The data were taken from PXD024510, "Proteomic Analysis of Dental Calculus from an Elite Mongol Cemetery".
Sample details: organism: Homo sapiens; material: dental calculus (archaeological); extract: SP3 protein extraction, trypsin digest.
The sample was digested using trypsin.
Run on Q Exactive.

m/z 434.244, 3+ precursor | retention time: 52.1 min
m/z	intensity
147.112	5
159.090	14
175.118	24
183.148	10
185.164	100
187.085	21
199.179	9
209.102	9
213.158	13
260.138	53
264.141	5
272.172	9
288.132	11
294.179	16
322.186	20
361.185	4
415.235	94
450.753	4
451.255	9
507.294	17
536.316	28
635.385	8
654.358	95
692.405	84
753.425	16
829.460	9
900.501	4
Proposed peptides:
- TWIAHGVTIFR | 99%
Elemental formula: C62H93N17O14
Monoisotopic mass: 1299.7088 Da
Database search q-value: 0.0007
Precursor neutral mass: 1299.710 Da
What each peak is: y1 175.118; y2 322.186; y4 536.316; y5 635.385; y6 692.405; y7 829.460; y7^2 415.235; y8 900.501; y8^2 450.753; y9^2 507.294; b2 288.132; a2 260.138; internal AH 209.102; imm W 159.090